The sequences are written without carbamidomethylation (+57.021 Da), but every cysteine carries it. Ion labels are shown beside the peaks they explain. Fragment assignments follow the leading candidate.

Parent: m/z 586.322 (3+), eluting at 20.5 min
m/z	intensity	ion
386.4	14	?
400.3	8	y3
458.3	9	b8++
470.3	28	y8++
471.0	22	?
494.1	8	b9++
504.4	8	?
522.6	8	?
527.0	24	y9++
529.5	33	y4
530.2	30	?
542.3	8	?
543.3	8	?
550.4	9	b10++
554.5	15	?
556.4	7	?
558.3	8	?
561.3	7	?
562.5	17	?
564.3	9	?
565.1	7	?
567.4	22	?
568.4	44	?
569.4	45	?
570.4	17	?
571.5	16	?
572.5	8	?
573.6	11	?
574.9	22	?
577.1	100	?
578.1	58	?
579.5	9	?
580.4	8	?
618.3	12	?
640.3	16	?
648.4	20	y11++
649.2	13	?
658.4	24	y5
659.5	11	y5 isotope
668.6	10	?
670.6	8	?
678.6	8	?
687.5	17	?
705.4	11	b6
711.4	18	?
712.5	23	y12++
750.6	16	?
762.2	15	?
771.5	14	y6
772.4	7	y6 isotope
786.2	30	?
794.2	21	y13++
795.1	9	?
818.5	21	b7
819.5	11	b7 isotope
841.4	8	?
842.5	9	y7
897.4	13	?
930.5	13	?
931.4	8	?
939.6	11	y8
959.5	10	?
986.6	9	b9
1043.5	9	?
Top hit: GIYKQDLPALEEKPR
Confidence: near certain
Modified residues: none
Share of listed intensity explained: 29%
Backbone bonds with an ion: 10 of 14
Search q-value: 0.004
Taxon: Homo sapiens
Cleavage: one end was not made by the enzyme

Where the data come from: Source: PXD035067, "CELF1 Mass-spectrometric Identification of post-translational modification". The sample was sourced from Homo sapiens. The sample: strain: MCF-10A; material: cells, GFP-CELF1 immunoprecipitate gel band; genotype: overexpression of GFP-tagged wild-type CELF1; extract: trypsin digest. The protein sample was treated with trypsin for digestion. Fragment spectra were generated by CID and measured on Orbitrap Fusion Lumos. Fragment tolerance: 0.5 m/z.